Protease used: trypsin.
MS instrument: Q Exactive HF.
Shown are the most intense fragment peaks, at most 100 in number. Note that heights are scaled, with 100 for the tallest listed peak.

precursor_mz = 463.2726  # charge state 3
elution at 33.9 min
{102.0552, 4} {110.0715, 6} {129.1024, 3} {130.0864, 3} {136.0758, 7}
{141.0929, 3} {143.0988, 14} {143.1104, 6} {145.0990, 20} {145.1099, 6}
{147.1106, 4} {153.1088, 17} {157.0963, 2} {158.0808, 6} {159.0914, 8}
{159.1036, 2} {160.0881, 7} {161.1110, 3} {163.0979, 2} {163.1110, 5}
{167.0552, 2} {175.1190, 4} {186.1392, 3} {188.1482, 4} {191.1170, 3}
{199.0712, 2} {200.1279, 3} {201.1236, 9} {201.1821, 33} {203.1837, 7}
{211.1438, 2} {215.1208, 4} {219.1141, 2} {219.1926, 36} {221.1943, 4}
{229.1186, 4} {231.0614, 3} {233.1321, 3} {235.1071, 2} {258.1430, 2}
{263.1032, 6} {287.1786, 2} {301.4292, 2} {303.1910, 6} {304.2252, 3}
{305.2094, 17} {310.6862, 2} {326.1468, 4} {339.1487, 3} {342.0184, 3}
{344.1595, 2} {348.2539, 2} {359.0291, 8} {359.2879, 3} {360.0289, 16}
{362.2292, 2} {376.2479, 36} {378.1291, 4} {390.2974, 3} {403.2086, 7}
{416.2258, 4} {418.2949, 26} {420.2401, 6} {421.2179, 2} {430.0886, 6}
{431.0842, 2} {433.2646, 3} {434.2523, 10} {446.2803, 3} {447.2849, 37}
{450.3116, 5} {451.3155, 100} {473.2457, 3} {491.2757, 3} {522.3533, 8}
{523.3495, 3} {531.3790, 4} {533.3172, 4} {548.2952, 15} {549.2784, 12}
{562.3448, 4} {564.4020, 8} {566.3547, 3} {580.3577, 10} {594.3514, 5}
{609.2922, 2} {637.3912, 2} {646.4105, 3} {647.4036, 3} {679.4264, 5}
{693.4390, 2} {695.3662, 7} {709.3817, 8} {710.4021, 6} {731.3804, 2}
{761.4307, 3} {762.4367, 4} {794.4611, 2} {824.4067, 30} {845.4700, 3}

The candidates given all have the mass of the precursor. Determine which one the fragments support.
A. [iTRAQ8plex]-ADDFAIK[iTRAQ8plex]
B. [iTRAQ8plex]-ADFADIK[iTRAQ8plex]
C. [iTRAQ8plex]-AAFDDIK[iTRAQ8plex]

Answer: C
Looking at matched b and y ions, we get 5 for A, 7 for B and 9 for C.

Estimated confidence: 98%
Marked peaks:
* 451.3155 = y1
* 564.4020 = y2
* 679.4264 = y3
* 794.4611 = y4
* 376.2479 = b1
* 447.2849 = b2
* 594.3514 = b3
* 709.3817 = b4
* 824.4067 = b5
* 348.2539 = a1
* 566.3547 = a3
* 378.1291 = internal FDD
* 305.2094 = cleaved tag